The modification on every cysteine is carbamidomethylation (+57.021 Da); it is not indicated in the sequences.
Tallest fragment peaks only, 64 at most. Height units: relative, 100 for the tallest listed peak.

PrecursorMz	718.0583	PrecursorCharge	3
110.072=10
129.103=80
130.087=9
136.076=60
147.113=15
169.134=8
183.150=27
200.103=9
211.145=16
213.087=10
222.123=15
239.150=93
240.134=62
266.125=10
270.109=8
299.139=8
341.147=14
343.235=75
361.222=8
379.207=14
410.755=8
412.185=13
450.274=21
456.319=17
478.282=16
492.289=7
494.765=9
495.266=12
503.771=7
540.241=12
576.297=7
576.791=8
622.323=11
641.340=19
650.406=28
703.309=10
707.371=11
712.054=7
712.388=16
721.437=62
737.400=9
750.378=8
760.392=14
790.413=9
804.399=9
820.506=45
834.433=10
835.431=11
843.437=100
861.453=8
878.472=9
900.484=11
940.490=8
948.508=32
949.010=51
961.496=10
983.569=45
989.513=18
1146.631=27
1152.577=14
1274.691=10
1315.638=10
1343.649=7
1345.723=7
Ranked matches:
* QKPLPDGAAQYYVAGHLPVK - 99%
Modified residues: none
Elemental formula: C100H154N26O27
Mass error: +2.5 ppm
Explained intensity: 86%
Bonds covered: 13 of 19
Species: Homo sapiens
Neutral mass: 2151.153 Da
Order not fixed by the main ion series: Q1-K2, P3-L4, P5-D6, G7-A8, G15-H16, P18-V19
Fragment matches: y16²⁺ at 843.437; b2-H2O at 239.150; y1-H2O at 129.103; y3 at 343.235; b2-NH3 at 240.134; y7 at 721.437; immonium Y at 136.076; y18²⁺ 13C at 949.010; y8 at 820.506; y9 at 983.569; y18²⁺ at 948.508; y6 at 650.406; y10 at 1146.631; int(PL-CO) at 183.150; b4-NH3 at 450.274; b10-NH3 at 989.513; y4 at 456.319; p-NH3³⁺ at 712.388; int(PL) at 211.145; y1 at 147.113; int(PDGA) at 341.147; int(AGHL) at 379.207; b11-NH3 at 1152.577; int(PDGAA) at 412.185; int(PDGAAQ) at 540.241; y11 at 1274.691; int(AGH) at 266.125; y16-H2O²⁺ at 834.433; immonium H at 110.072; int(PD) at 213.087; b12-NH3 at 1315.638; y1-NH3 at 130.087; b10-H2O²⁺ at 494.765; y14²⁺ at 737.400; int(AQ) at 200.103; b9 at 878.472; b8-NH3 at 790.413; y7²⁺ at 361.222; b11-NH3²⁺ at 576.791; b9-NH3 at 861.453; int(PDG) at 270.109; y8²⁺ at 410.755; p-H2O³⁺ at 712.054; y12 at 1345.723; b10²⁺ at 503.771; y9²⁺ at 492.289; b11-H2O²⁺ at 576.297

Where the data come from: Source species: Homo sapiens. enzyme=trypsin. Which fragmentation method? HCD.